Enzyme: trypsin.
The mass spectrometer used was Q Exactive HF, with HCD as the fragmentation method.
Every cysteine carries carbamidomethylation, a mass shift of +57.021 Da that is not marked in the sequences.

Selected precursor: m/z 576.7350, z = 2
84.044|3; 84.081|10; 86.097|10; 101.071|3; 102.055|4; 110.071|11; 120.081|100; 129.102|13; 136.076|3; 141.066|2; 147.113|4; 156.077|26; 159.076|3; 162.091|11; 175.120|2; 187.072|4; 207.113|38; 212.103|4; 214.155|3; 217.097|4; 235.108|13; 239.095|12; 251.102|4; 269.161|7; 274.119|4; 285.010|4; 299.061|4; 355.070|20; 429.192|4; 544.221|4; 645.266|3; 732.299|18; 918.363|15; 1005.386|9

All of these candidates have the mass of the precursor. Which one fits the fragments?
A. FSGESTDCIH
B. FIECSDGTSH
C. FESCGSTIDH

FSGESTDCIH, labeled A. For the b and y ions, the match counts are 9 for A, 2 for B and 2 for C.

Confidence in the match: confident, 99%
Peak assignments:
imm(E-H2O)	84.044
imm(L/I)	86.097
imm(E)	102.055
imm(H)	110.071
imm(F)	120.081
y1	156.077
internal GE-CO	159.076
internal GE	187.072
a2	207.113
b2-H2O	217.097
b2	235.108
y2	269.161
b3-H2O	274.119
y3	429.192
y4	544.221
y5	645.266
y6	732.299
y8	918.363
y9	1005.386